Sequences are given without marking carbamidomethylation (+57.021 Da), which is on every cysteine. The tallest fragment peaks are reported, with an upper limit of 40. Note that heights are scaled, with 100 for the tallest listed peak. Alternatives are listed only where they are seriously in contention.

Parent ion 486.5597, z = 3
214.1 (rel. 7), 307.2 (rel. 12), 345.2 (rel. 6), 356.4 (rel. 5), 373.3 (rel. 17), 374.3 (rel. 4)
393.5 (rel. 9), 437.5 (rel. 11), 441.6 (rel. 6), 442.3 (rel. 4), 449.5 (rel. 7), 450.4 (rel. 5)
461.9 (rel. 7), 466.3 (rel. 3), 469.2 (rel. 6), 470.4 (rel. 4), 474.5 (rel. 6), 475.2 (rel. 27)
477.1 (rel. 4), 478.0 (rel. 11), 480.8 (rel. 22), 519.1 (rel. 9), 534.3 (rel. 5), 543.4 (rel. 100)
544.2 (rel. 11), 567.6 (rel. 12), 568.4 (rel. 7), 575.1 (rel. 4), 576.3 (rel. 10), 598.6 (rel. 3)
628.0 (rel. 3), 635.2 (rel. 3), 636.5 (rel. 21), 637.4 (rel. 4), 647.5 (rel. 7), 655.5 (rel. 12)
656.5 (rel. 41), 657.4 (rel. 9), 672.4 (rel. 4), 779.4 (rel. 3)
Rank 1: WWTSGALHPDCK (confidence 0.99)
Modified residues: only the fixed ones
Molecular formula: C66H92N18O18S
Monoisotopic mass: 1456.6558 Da
Explained intensity: 58%
Order not shown by the fragments: G5-D10, C11-K12
Annotated peaks: 307.2 y(2), 373.3 b(2), 374.3 b(2)+i, 449.5 y(8)²⁺, 474.5 b(3), 480.8 precursor-H2O³⁺, 519.1 b(9)²⁺ or y(4), 543.4 y(10)²⁺, 567.6 b(10)-H2O²⁺, 576.3 b(10)²⁺, 636.5 y(11)²⁺, 656.5 y(5) or b(11)²⁺

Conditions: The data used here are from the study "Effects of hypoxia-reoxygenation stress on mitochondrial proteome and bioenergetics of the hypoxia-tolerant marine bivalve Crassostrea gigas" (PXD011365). Derived from Magallana gigas. Conditions of this sample: material: gill mitochondria; extract: phosphoprotein-enriched mitochondrial proteins. Proteolysis was carried out with trypsin. Fragment masses are of low resolution, good to about 0.5 m/z.